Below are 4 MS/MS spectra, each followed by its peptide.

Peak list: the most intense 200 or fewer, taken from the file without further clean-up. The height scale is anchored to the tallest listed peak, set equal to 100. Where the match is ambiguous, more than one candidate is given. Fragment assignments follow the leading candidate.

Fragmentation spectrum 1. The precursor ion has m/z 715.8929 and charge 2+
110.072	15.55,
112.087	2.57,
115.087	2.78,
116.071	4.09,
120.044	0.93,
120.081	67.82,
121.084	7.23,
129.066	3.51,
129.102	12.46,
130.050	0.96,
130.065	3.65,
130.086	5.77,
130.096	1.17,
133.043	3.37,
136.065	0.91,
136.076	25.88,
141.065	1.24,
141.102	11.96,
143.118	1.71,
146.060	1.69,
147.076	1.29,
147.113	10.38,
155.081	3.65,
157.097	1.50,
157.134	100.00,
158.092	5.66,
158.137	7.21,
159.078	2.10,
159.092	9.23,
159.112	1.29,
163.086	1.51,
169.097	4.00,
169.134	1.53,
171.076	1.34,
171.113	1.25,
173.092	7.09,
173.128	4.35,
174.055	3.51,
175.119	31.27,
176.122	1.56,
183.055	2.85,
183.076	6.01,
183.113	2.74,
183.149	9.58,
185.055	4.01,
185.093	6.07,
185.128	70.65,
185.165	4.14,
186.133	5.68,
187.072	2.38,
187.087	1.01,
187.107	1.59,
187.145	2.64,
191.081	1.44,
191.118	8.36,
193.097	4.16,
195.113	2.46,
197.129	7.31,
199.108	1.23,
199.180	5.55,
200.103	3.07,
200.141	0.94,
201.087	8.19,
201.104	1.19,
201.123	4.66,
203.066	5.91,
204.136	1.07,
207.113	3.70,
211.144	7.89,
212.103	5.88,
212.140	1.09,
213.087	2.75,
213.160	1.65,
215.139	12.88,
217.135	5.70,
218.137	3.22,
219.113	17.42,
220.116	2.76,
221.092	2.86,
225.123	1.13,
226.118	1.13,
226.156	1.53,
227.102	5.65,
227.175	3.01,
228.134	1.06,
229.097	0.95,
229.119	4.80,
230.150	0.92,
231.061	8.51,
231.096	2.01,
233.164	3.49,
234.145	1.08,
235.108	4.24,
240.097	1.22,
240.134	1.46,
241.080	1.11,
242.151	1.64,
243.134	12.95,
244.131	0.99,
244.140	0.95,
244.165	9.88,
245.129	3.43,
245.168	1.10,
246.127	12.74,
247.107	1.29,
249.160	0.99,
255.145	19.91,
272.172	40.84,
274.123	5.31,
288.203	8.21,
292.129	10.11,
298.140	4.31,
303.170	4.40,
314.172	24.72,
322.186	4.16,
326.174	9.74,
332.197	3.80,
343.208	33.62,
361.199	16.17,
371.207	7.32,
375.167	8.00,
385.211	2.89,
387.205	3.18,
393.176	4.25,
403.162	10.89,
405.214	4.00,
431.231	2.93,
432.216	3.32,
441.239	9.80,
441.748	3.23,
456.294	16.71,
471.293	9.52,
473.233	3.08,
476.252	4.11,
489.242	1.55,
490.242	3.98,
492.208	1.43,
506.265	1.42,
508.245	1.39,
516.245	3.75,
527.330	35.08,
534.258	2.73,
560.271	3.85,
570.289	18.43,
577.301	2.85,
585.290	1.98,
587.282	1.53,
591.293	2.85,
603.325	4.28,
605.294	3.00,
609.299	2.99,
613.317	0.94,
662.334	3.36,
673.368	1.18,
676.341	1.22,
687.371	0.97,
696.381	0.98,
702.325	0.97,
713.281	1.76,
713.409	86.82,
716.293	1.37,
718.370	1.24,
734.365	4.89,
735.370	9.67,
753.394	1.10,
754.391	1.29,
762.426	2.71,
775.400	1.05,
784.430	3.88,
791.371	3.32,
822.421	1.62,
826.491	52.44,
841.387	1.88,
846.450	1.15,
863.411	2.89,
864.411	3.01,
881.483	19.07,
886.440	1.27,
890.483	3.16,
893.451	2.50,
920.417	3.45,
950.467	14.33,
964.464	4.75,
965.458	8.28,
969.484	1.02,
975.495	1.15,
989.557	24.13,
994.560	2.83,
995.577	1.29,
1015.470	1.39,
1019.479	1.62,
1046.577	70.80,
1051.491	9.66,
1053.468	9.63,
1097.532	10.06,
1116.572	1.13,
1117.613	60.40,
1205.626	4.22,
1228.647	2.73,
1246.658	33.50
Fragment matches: a2 at 157.134, y6 at 713.409, y9 at 1046.577, b2 at 185.128, y10 at 1117.613, y7 at 826.491, y2 at 272.172, y5 at 527.330, y3 at 343.208, y11 at 1246.658, y1 at 175.119, immonium Y at 136.076, b3 at 314.172, y8 at 989.557, y2-17 at 255.145, y4 at 456.294, int. LE at 243.134, int. LE-28 at 215.139, int. AP-28 at 141.102, int. AGY at 292.129, immonium W at 159.092, int. EA at 201.087, int. LWA at 371.207, a2 isotope at 158.137, int. EA-28 at 173.092, int. EA-18 at 183.076, b2 isotope at 186.133, y1-17 at 158.092, int. GY-28 at 193.097, int. AP at 169.097, int. AGYL at 405.214, int. AG at 129.066, b6 at 605.294, b4 at 385.211, int. GY at 221.092, a6 at 577.301, y11-18 at 1228.647, immonium R-17 at 112.087, y1 isotope at 176.122, b6-18 at 587.282, b8-18 at 886.440, b7 at 718.370, b9 at 975.495, int. LE-18 at 225.123, y6-17 at 696.381, int. LE isotope at 244.140
Sequences that fit: {"ALEAGYLWALAPR": 0.99}
Elemental formula: C68H103N17O17 | Calculated mass: 1429.7718 Da | Precursor neutral mass: 1429.771 Da

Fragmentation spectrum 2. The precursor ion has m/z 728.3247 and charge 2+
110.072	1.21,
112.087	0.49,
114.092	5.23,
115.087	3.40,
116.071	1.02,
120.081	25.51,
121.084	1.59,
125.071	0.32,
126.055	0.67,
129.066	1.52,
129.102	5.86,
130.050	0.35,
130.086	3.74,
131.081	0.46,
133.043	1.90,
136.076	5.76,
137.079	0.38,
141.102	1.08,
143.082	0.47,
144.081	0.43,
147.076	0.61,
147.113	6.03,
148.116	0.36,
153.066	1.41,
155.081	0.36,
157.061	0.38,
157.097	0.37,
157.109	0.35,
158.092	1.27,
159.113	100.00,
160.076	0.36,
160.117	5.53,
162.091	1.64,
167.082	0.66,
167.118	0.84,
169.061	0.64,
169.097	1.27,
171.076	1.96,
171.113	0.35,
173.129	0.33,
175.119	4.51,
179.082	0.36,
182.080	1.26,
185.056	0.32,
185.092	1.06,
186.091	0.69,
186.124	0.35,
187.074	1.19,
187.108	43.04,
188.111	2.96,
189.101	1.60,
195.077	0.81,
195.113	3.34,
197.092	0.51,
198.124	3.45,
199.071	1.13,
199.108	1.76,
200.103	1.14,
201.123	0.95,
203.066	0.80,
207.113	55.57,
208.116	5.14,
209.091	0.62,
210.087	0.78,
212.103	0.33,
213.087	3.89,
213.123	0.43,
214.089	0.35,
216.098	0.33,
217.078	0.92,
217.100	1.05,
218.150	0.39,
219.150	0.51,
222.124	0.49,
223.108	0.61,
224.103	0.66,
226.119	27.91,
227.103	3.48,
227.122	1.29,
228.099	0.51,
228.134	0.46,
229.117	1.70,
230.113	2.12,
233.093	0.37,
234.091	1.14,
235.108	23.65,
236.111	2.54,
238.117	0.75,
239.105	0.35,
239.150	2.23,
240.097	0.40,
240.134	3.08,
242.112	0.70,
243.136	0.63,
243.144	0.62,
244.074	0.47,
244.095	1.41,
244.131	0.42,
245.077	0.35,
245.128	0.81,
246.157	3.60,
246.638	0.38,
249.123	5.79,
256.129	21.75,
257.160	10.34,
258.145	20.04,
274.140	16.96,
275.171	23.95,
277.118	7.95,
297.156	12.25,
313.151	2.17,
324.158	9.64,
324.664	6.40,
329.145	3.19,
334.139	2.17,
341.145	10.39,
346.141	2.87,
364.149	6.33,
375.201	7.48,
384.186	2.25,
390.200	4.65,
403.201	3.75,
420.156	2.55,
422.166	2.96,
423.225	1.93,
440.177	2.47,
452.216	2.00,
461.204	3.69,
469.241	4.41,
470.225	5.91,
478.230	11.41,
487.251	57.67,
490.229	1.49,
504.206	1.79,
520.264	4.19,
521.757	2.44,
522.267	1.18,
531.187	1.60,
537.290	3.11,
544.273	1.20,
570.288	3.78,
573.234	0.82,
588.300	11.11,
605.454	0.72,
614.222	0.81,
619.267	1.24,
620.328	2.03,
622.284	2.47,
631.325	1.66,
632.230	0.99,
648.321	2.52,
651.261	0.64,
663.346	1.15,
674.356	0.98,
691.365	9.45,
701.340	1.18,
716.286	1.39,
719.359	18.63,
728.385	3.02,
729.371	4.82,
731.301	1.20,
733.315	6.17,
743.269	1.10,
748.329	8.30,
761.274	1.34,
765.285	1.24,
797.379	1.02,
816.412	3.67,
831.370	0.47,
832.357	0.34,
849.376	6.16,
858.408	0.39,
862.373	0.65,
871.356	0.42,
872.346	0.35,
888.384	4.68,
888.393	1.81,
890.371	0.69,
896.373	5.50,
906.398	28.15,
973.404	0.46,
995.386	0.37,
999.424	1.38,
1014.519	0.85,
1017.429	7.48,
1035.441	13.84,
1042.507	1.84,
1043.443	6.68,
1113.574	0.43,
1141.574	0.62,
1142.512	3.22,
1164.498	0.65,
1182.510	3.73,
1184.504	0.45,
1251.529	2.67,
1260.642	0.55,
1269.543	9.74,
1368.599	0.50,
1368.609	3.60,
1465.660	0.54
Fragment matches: a2 at 159.113, y4 at 487.251, int. SF-28 at 207.113, b2 at 187.108, y8 at 906.398, immonium F at 120.081, y2 at 275.171, int. SF at 235.108, b3-18 at 256.129, y2-17 at 258.145, b3 at 274.140, y9 at 1035.441, y5 at 588.300, int. PDQ at 341.145, y2-18 at 257.160, y11 at 1269.543, y6 at 748.329, int. FE at 277.118, y9-18 at 1017.429, int. SFE at 364.149, y7 at 849.376, y1 at 147.113, y4-17 at 470.225, y1-18 at 129.102, int. FE-28 at 249.123, a2 isotope at 160.117, int. SF-28 isotope at 208.116, y8-18 at 888.384, y3 at 390.200, y4-18 at 469.241, int. PD at 213.087, y5-18 at 570.288, b4-18 at 403.201, y1-17 at 130.086, y10 at 1182.510, y12 at 1368.609, b2 isotope at 188.111, int. SFE-18 at 346.141, y11-18 at 1251.529, int. GTC[+57.0215]T at 420.156, int. SF isotope at 236.111, int. FEG at 334.139, immonium C(cam) at 133.043, int. TP at 199.108, immonium F isotope at 121.084, int. DQ at 244.095, b2-18 at 169.097, y6-17 at 731.301, int. PD-28 at 185.092, y10-18 at 1164.498, y7-18 at 831.370, y1 isotope at 148.116, int. TP-28 at 171.113, int. PD isotope at 214.089, y7-17 at 832.357, int. DQ-28 at 216.098
Sequences that fit: {"SVSFEGTC[+57.0215]TPDQK": 0.99}
Elemental formula: C60H94N16O24S | Calculated mass: 1454.6348 Da | Precursor neutral mass: 1454.635 Da

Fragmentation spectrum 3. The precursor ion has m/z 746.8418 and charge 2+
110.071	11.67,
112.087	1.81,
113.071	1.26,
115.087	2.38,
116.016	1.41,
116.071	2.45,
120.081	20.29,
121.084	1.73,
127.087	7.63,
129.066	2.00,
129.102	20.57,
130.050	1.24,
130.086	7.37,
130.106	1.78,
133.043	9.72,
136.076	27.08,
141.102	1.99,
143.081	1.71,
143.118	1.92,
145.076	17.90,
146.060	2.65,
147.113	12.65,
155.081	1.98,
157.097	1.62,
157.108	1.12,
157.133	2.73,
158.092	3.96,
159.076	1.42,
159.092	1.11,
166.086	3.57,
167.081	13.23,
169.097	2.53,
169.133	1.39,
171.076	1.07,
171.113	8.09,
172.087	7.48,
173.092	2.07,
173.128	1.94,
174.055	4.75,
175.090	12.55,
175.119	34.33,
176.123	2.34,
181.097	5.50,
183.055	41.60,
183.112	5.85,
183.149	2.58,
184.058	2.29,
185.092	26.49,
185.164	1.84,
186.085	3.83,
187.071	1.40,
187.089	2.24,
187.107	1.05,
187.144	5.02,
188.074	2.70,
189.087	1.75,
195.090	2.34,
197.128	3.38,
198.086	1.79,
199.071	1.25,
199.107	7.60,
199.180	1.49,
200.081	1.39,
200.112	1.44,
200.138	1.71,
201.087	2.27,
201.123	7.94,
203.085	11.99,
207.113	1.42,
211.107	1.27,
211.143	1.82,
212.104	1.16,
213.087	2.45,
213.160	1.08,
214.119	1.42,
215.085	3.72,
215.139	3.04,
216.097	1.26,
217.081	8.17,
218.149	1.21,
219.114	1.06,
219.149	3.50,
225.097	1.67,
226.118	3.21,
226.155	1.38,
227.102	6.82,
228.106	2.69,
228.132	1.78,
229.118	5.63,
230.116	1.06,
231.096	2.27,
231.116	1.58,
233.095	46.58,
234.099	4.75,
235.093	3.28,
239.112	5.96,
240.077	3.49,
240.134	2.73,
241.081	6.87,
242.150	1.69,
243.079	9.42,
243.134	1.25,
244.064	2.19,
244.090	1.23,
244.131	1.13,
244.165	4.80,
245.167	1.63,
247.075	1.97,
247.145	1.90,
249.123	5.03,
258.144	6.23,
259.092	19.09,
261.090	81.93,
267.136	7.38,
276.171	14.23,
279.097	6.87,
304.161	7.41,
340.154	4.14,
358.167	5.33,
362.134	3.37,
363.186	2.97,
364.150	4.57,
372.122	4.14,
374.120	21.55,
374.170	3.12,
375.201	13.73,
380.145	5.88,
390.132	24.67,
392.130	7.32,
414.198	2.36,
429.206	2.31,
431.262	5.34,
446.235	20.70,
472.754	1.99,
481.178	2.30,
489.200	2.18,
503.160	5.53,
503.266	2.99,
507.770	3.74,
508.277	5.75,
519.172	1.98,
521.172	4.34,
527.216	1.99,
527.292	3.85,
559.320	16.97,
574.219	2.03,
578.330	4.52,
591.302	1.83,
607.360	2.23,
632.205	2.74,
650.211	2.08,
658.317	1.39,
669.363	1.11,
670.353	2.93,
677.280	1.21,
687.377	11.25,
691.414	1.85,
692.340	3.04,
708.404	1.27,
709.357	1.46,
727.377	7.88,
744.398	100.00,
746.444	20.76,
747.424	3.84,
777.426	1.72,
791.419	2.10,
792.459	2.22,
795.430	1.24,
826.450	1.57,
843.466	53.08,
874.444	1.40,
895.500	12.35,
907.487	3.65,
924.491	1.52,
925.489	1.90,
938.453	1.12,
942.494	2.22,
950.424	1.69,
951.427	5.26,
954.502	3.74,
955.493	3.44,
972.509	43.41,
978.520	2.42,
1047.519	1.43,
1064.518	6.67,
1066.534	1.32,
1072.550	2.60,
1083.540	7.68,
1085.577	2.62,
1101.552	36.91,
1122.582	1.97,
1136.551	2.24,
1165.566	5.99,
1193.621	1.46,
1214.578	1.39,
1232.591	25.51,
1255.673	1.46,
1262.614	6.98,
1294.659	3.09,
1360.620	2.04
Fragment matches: y7 at 744.398, b2 at 261.090, y8 at 843.466, a2 at 233.095, y9 at 972.509, y10 at 1101.552, y1 at 175.119, y11 at 1232.591, int. MEE at 390.132, b3-18 at 374.120, y4 at 446.235, int. VG-28 at 129.102, int. EE at 259.092, y5 at 559.320, y3 at 375.201, y6 at 687.377, b2-18 at 243.079, int. EV-28 at 201.123, y7-17 at 727.377, y10-18 at 1083.540, y2 at 304.161, b3 at 392.130, int. EE-18 at 241.081, int. EV at 229.118, b4-18 at 503.160, a2 isotope at 234.099, b4 at 521.172, int. MEE-18 at 372.122, y1-17 at 158.092, int. GQ at 186.085, y9-18 at 954.502, y6-17 at 670.353, b5-18 at 632.205, int. AA-28 at 115.087, int. EVGQ at 414.198, y1 isotope at 176.123, y4-17 at 429.206, int. AE at 201.087, int. EE-28 at 231.096, int. MEEV at 489.200, b5 at 650.211, int. AE-28 at 173.092, immonium R-17 at 112.087, int. VG-28 isotope at 130.106, int. AA at 143.081, int. QL at 242.150, int. VG at 157.097, y11-18 at 1214.578, int. EV-18 at 211.107, y1-18 at 157.108, y6-18 at 669.363
Sequences that fit: {"EMMEEVGQLAAER": 0.99}
Elemental formula: C60H101N17O23S2 | Calculated mass: 1491.6698 Da | Precursor neutral mass: 1491.669 Da

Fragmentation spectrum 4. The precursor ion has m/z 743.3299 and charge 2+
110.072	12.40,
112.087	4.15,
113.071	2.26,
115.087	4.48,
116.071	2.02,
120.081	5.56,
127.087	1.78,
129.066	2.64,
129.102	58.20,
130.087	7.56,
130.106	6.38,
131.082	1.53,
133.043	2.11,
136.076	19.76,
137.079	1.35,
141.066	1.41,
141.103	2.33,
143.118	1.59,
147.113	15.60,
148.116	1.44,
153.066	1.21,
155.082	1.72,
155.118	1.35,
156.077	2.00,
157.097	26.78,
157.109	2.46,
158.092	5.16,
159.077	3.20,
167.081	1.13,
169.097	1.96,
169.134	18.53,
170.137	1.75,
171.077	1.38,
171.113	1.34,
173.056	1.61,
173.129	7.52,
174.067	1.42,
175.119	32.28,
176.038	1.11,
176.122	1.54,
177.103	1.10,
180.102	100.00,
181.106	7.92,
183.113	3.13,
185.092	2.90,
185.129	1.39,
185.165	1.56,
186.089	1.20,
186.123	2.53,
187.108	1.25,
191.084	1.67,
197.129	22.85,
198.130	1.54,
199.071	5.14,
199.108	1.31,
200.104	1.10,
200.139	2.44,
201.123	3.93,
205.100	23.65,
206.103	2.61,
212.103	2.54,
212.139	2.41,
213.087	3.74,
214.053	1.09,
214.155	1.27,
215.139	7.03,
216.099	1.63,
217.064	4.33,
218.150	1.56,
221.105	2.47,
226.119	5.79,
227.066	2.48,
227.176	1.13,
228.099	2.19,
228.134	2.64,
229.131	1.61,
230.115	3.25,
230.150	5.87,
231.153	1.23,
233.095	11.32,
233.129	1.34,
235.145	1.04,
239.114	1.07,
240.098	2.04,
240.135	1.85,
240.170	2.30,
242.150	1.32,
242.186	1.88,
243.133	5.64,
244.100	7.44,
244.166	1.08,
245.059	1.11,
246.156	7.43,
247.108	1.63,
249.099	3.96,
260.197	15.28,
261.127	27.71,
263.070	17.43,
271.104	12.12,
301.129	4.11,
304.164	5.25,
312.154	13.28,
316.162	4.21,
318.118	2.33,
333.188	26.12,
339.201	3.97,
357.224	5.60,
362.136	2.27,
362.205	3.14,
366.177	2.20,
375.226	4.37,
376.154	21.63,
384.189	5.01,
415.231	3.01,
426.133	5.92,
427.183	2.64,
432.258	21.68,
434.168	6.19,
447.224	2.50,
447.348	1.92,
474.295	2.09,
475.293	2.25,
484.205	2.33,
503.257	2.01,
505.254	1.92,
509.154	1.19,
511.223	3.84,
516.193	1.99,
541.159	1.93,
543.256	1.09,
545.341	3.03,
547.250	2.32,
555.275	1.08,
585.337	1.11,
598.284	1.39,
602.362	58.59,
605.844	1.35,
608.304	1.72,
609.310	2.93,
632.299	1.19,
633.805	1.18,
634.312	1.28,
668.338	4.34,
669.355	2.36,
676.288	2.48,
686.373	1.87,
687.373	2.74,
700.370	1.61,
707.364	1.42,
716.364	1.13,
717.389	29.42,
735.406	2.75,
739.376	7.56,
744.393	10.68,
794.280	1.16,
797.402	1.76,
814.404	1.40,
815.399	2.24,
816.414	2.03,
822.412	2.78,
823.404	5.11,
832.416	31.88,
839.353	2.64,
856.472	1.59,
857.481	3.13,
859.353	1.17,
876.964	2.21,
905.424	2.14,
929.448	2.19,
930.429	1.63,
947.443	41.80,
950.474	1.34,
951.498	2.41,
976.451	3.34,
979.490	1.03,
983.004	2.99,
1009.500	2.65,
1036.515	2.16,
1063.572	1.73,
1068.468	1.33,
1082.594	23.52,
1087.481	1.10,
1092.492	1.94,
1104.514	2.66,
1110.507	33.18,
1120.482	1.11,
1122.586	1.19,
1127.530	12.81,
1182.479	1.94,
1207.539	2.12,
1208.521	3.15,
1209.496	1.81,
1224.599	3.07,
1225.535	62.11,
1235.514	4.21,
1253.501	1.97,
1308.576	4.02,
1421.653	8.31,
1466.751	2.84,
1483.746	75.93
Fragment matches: y11 at 1225.535, y6 at 602.362, y9 at 947.443, y10 at 1110.507, y1 at 175.119, y8 at 832.416, y7 at 717.389, b2 at 261.127, y3 at 333.188, b2-64 at 197.129, y4 at 432.258, b3 at 376.154, immonium Y at 136.076, b3-64 at 312.154, y2 at 246.156, int. M[+15.9949]DY at 426.133, y1-17 at 158.092, y3-17 at 316.162, immonium R-17 at 112.087, y12-64 at 1308.576, y5 at 545.341, y4-17 at 415.231, y1-18 at 157.109, y10-18 at 1092.492, int. M[+15.9949]DYD at 541.159, y2-17 at 229.131, y1 isotope at 176.122, b2-64 isotope at 198.130, y8-18 at 814.404, immonium Y isotope at 137.079, a2 at 233.129, int. DYDD at 509.154, y6-17 at 585.337
Sequences that fit: {"LM[+15.9949]DYDDDGIVSAR": 0.99}
Elemental formula: C61H96N16O25S | Calculated mass: 1484.6453 Da | Precursor neutral mass: 1484.645 Da

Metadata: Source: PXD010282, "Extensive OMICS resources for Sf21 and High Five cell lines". Species listed for the study: Spodoptera frugiperda and Trichoplusia ni. Enzyme: trypsin. Fragment m/z values are singly charged equivalents where a charge could be assigned, and as recorded otherwise.